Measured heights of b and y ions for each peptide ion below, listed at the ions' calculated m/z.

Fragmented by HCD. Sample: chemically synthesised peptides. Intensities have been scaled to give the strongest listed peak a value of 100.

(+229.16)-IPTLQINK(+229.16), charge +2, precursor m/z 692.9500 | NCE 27
343.254	100	b1
490.319	6	y2
521.827	22	y7++
1042.646	39	y7

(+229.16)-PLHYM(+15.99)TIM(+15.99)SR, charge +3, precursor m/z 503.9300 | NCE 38
175.119	11	y1
262.151	6	y2
289.187	55	b3++
327.223	2	b1
370.718	18	b4++
409.186	5	y3
440.307	100	b2
444.236	14	b5++
494.760	7	b6++
522.270	7	y4
551.302	1	b7++
577.366	53	b3
623.318	12	y5
740.429	4	b4
770.354	3	y6
933.417	1	y7

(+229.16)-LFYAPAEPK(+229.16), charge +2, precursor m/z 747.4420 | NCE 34
343.254	43	b1
376.276	7	y1
385.734	1	y5++
473.328	100	y2
490.323	38	b2
602.371	8	y3
653.386	41	b3
673.408	4	y4
724.423	46	b4
770.461	57	y5
821.476	1	b5
841.498	16	y6
892.513	4	b6
1004.561	6	y7
1021.556	13	b7
1151.630	5	y8

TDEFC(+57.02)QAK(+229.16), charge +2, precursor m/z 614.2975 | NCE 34
217.082	52	b2
346.124	59	b3
368.205	15	y4++
376.276	69	y1
441.739	4	y5++
447.313	100	y2
493.193	11	b4
575.371	71	y3
735.402	70	y4
882.471	20	y5
1011.513	4	y6

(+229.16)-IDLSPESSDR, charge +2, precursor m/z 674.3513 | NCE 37
175.119	100	y1
290.146	5	y2
343.254	24	b1
377.178	4	y3
458.281	92	b2
464.210	38	y4
571.365	32	b3
593.253	1	y5
658.397	63	b4
690.305	22	y6
755.450	1	b5
777.337	16	y7
884.493	19	b6
890.421	64	y8
971.525	5	b7
1005.448	33	y9
1058.557	3	b8
1173.584	20	b9

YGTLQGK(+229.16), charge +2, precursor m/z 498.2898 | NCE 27
221.092	8	b2
322.140	35	b3
337.724	11	y4++
376.276	34	y1
388.247	4	y5++
433.297	100	y2
435.224	7	b4
561.356	79	y3
563.282	5	b5
674.440	16	y4
832.509	3	y6

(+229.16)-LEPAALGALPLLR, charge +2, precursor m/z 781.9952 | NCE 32
175.119	23	y1
288.203	2	y2
343.254	34	b1
472.297	100	b2
498.340	10	y4
569.350	3	b3
611.424	3	y5
640.387	7	b4
682.461	2	y6
711.424	12	b5
739.482	14	y7
824.508	8	b6
852.567	8	y8
881.529	5	b7
923.604	6	y9
952.567	17	b8
994.641	4	y10
1065.651	27	b9
1091.693	92	y11
1220.736	27	y12
1275.787	4	b11
1388.871	7	b12

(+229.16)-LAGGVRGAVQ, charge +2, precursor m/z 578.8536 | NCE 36
147.076	100	y1
246.145	39	y2
317.182	1	y3
343.254	95	b1
374.203	3	y4
392.256	61	b6++
414.291	35	b2
420.766	13	b7++
456.285	48	b8++
471.313	12	b3
505.819	91	b9++
528.334	23	b4
530.305	5	y5
627.403	24	b5
629.373	3	y6
686.394	8	y7
743.416	26	y8
814.453	70	y9
911.562	3	b8
1010.631	4	b9

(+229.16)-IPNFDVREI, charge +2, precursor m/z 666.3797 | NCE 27
343.254	50	b1
417.246	1	y3
495.256	2	y8++
516.314	100	y4
536.311	7	b7++
600.832	5	b8++
816.445	72	b5
915.514	2	b6
989.505	35	y8

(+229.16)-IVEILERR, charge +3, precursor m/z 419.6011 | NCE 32
166.114	39	y2++
175.119	43	y1
230.635	3	y3++
287.177	4	y4++
331.220	8	y2
343.254	28	b1
343.719	35	y5++
442.323	42	b2
457.775	9	y7++
460.263	8	y3
541.842	8	b7++
571.365	100	b3
684.449	24	b4
797.533	5	b5
914.542	2	y7
926.576	7	b6

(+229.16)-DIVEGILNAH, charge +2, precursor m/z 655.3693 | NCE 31
156.077	100	y1
227.114	31	y2
341.157	20	y3
345.197	6	b1
454.241	12	y4
458.281	5	b2
557.350	11	b3
624.346	8	y6
686.392	16	b4
743.414	26	b5
753.389	2	y7
852.457	2	y8
856.498	45	b6
969.582	24	b7
1083.625	26	b8
1154.662	38	b9

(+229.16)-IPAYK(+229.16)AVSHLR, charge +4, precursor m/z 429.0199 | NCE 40
175.119	32	y1
213.135	8	y3++
256.651	4	y4++
288.203	15	y2
343.254	100	b1
347.224	1	y7+++
425.262	11	y3
440.307	10	b2
511.344	69	b3
512.294	38	y4
516.336	38	b5++
520.332	12	y7++
551.855	9	b6++
601.864	5	y8++
611.362	11	y5
637.383	2	y9++
674.407	3	b4
682.399	12	y6

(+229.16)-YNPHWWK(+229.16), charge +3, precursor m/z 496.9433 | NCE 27
281.681	2	y2++
371.198	61	b4++
374.721	10	y3++
376.276	42	y1
393.234	2	b1
443.250	2	y4++
464.237	34	b5++
491.777	6	y5++
507.276	44	b2
557.277	5	b6++
562.355	100	y2
604.329	12	b3
741.388	30	b4
748.434	51	y3
885.493	2	y4

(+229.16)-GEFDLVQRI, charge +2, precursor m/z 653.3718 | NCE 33
132.102	2	y1
287.192	4	b1
288.203	4	y2
416.234	13	b2
515.330	18	y4
563.303	4	b3
587.825	42	b8++
628.414	80	y5
678.330	100	b4
743.441	2	y6
791.414	29	b5
890.482	29	b6
1018.541	7	b7
1019.552	4	y8